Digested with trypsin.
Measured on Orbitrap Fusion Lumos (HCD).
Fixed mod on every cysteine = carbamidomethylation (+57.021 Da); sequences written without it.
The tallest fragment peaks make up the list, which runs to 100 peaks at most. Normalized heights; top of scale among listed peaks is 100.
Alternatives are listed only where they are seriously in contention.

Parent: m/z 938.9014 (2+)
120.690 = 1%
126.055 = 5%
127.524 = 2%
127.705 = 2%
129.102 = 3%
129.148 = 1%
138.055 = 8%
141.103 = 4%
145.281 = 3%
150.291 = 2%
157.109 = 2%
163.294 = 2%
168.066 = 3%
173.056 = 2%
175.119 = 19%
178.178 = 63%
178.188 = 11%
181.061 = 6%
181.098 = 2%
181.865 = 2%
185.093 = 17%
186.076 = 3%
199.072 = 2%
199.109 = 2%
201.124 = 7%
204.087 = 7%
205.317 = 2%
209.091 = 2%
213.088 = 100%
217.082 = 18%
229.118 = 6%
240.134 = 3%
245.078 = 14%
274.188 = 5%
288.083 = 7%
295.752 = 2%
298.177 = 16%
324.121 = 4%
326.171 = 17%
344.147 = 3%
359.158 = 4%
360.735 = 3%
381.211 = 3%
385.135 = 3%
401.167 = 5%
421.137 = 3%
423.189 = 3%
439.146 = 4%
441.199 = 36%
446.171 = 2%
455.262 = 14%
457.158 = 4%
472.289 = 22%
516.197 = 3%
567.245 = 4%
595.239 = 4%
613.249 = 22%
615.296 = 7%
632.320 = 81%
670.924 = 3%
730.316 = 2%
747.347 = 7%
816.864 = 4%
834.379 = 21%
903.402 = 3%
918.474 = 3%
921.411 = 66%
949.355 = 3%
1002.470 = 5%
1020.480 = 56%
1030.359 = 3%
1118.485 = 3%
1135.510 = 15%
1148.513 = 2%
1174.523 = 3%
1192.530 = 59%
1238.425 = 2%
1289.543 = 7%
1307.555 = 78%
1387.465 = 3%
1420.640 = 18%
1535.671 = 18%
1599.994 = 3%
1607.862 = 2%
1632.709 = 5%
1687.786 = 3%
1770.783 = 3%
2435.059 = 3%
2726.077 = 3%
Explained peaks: 175.119 [y1 +R], 274.188 [y2 +V], 472.289 [y4 +PT], 632.320 [y5 +C], 747.347 [y6 +D], 834.379 [y7 +S], 921.411 [y8 +S], 1020.480 [y9 +V], 1135.510 [y10 +D], 1192.530 [y11 +G], 1307.555 [y12 +D], 1420.640 [y13 +I], 1535.671 [y14 +D], 1632.709 [y15 +P], 816.864 [y15++], 245.078 [b2 +DE], 457.158 [b4 +PD], 157.109 [y1-H2O], 455.262 [y4-NH3], 615.296 [y5-NH3], 730.316 [y6-NH3], 903.402 [y8-H2O], 1002.470 [y9-H2O], 1118.485 [y10-NH3], 1174.523 [y11-H2O], 1289.543 [y12-H2O], 324.121 [b3-H2O], 439.146 [b4-H2O], 217.082 [a2], 173.056 [int(DG)], 181.098 [int(PT-H2O)], 185.093 [int(PD-CO)], 199.109 [int(PT)], 201.124 [int(TV)], 213.088 [int(PD)], 229.118 [int(DI)], 288.083 [int(DGD)], 298.177 [int(PTV)], 326.171 [int(PDI)], 344.147 [int(DID)], 359.158 [int(GDVS)], 401.167 [int(DIDG)], 441.199 [int(PDID)], 613.249 [int(PDIDGD)]
Interpretation: DEPDIDGDVSSDCPTVR
How sure: high
Mods: only the fixed ones; Matched intensity: 80%; Bond coverage: 14 of 16; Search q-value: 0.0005; Protein: WD repeat-containing protein 37 (Wdr37, Q8CBE3); Position in protein: 257-273; Species: Mus musculus; Neutral mass: 1875.788 Da; Order not fixed by the main ion series: D1-E2, P14-T15